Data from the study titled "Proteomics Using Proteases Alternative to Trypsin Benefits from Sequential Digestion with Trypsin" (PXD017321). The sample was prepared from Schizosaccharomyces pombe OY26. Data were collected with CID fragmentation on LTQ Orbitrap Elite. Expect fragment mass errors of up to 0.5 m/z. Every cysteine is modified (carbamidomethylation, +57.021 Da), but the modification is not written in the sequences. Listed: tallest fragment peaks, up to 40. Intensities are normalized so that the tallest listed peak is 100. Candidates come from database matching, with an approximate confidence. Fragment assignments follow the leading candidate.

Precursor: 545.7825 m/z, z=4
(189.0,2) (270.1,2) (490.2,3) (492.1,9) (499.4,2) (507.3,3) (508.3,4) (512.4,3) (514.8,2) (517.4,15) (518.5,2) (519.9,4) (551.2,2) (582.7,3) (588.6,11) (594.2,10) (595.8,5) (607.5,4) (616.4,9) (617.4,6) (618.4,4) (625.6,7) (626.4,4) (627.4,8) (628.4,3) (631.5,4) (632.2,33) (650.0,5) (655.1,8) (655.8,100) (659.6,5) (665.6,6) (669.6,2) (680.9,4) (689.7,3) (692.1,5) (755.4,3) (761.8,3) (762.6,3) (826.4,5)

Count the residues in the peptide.
17 residues long.

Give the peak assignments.
  490.2 y3
  627.4 y4
  755.4 y5
  594.2 y13 3+
  655.8 y15 3+
  270.1 b3-H2O
  189.0 a2
  616.4 y9 2+ or b15 3+
  628.4 y4 M+1

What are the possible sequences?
{"DTALEKYKSYLLQHREW": 0.99}

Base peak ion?
m/z 655.8, ion y15 3+, the last 15 residues (ALEKYKSYLLQHREW), charge 3+.